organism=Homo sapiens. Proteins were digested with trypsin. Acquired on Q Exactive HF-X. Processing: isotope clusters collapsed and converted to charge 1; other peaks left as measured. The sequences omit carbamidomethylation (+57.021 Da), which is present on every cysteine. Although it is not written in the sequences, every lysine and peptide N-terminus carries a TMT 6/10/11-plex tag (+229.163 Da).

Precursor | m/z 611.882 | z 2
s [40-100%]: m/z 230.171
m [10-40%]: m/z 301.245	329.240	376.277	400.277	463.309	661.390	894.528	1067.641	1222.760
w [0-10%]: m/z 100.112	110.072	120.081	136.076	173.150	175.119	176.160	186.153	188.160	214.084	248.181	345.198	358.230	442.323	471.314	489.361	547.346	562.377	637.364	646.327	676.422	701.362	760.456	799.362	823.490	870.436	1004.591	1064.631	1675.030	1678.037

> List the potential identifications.
VAFNVSK (prob. 0.99)

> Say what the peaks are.
m/z 376.277: y1
m/z 463.309: y2
m/z 562.377: y3
m/z 676.422: y4
m/z 823.490: y5
m/z 894.528: y6
m/z 329.240: b1
m/z 400.277: b2
m/z 547.346: b3
m/z 661.390: b4
m/z 760.456: b5
m/z 301.245: a1
m/z 1222.760: prec
m/z 120.081: immonium F
m/z 230.171: whole tag

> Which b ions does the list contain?
b1, b2, b3, b4 and b5.

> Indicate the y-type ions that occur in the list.
y1, y2, y3, y4, y5 and y6.

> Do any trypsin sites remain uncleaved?
No, none.